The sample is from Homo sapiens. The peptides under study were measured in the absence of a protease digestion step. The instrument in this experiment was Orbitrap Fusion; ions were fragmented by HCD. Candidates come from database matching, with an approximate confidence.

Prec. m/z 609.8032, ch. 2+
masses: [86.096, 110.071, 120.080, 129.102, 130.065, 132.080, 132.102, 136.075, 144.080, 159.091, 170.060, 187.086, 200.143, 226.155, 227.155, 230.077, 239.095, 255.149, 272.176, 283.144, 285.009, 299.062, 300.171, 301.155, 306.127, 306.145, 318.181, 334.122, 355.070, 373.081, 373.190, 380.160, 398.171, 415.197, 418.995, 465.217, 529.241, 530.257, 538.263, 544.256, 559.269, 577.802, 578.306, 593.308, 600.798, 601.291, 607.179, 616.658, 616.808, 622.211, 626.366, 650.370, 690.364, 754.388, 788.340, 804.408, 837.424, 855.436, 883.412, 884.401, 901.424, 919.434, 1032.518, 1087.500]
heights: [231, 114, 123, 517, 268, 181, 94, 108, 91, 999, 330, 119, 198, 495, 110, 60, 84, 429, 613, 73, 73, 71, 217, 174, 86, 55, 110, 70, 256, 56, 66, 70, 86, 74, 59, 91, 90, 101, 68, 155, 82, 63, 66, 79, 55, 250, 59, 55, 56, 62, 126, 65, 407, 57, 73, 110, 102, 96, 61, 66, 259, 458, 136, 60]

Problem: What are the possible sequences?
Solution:
  WLDNPKM(ox)WL | 0.99

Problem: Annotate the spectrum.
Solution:
m/z 86.096: Imm-L/I
m/z 132.102: y1
m/z 159.091: Imm-W
m/z 226.155: int. PK
m/z 230.077: int. DN
m/z 272.176: a2
m/z 300.171: b2
m/z 306.127: int. M(ox)W-CO
m/z 318.181: y2
m/z 334.122: int. M(ox)W
m/z 373.190: int. PKM(ox)
m/z 415.197: b3
m/z 465.217: y3
m/z 529.241: b4
m/z 544.256: b8++
m/z 559.269: int. PKM(ox)W
m/z 577.802: parent-CH4SO++
m/z 578.306: parent-CH4SO++ isotope
m/z 593.308: y4
m/z 600.798: parent-H2O++
m/z 601.291: parent-NH3++
m/z 626.366: y5-CH4SO
m/z 690.364: y5
m/z 754.388: b6
m/z 804.408: y6
m/z 837.424: b7-CH4SO
m/z 855.436: y7-CH4SO
m/z 883.412: b7-H2O
m/z 884.401: b7-NH3
m/z 901.424: b7
m/z 919.434: y7
m/z 1032.518: y8
m/z 1087.500: b8

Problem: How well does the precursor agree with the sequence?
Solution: The theoretical m/z is 609.8024, which gives an error of +1.3 ppm.

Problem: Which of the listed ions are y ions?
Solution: y1, y2, y3, y4, y5, y6, y7 and y8.